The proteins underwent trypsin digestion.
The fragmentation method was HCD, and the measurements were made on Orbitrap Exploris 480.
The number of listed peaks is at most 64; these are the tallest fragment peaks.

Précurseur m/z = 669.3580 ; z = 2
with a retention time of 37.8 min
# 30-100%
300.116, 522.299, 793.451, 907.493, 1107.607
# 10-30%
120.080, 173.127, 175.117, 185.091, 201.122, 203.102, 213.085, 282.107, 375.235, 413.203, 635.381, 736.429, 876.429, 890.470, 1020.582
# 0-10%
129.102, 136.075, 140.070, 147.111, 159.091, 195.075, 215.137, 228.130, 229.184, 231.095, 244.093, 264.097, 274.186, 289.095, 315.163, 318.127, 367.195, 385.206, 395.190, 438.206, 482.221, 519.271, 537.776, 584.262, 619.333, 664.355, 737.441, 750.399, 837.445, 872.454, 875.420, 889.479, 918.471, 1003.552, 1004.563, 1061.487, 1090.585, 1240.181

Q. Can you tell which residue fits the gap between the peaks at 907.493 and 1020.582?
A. Here the gap is 113.089, a match for leucine or isoleucine (L/I) with its residue mass of 113.084.

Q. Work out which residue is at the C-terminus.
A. Arginine (R)

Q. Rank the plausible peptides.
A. ETSLNGTIFTVR
Probability: 99%

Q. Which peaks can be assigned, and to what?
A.
120.08	F immonium
173.13	int SL-CO
175.12	y1+
201.12	int SL
203.10	a2+
213.09	b2-H2O+
215.14	int TI
231.10	b2+
274.19	y2+
300.12	b3-H2O+
315.16	int SLN
318.13	b3+
375.24	y3+
413.20	b4-H2O+
522.30	y4+
584.26	b6-H2O+
635.38	y5+
736.43	y6+
793.45	y7+
889.48	y8-H2O+
890.47	y8-NH3+
907.49	y8+
1003.55	y9-NH3+
1004.56	y9-NH3+ M+1
1020.58	y9+
1090.59	y10-NH3+
1107.61	y10+

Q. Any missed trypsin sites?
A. The peptide contains none.

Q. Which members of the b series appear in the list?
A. b2 and b3.

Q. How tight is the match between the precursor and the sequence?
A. The calculated m/z equals 669.3566; accordingly, the error equals +2.1 ppm.

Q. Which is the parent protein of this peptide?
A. Bromodomain and PHD finger-containing protein 3 (BRPF3, Q9ULD4), residues 367 to 378.